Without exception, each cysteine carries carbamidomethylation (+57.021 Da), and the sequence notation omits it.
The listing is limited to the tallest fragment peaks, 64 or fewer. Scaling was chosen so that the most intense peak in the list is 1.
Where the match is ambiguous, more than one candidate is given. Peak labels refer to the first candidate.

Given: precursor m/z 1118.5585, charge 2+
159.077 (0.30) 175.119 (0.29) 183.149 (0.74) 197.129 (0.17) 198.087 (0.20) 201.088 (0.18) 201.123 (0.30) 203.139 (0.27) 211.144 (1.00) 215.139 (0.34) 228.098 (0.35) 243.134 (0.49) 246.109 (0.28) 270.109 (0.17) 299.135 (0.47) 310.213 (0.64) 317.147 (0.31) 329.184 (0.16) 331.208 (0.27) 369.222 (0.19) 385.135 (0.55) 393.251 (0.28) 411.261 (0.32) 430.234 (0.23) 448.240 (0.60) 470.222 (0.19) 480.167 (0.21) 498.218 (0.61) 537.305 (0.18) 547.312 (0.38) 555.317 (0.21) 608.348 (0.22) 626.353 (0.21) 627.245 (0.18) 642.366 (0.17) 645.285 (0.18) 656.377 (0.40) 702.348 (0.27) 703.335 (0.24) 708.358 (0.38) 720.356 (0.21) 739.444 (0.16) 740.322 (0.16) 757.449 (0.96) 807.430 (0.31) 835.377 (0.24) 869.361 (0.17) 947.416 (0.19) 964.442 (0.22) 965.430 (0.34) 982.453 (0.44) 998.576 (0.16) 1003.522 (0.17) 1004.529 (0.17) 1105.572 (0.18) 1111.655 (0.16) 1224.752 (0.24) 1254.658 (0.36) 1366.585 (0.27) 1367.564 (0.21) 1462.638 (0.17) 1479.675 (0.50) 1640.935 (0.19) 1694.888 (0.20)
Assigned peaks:
203.139,y2
448.240,y5
547.312,y6
757.449,y8
1254.658,y13
243.134,b2
720.356,b6
835.377,b7
982.453,b8
1366.585,b12
1479.675,b13
329.184,y4-H2O
430.234,y5-H2O
739.444,y8-H2O
702.348,b6-H2O
703.335,b6-NH3
964.442,b8-H2O
965.430,b8-NH3
1462.638,b13-NH3
215.139,a2
228.098,int(TGS-H2O)
246.109,int(TGS)
270.109,int(PGD)
310.213,int(PIV)
317.147,int(TGSA)
385.135,int(PGDD)
411.261,int(PIVT)
498.218,int(PGDDI)
555.317,int(PIVTGS)
Ranked matches:
1. ELLSNYDFPGDDIPIVTGSAL [0.90]
Elemental formula: C101H154N22O35
Calculated mass: 2235.0947 Da
Precursor mass error: +3.5 ppm
Bonds covered: 9 of 20
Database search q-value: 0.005
Source protein: Elongation factor Tu, chloroplastic (tufA, D1J725)
Residues: 156-176
Specificity: one end was not made by the enzyme

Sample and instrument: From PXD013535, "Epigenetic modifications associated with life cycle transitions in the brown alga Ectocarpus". Species: Ectocarpus siliculosus. Conditions of this sample: strain: Ec32; material: histones from isolated nuclei; extract: acid-extracted histones, SDS-PAGE gel band, protease digest. Proteolysis: trypsin. Fragment spectra were generated by HCD and measured on Q Exactive HF-X.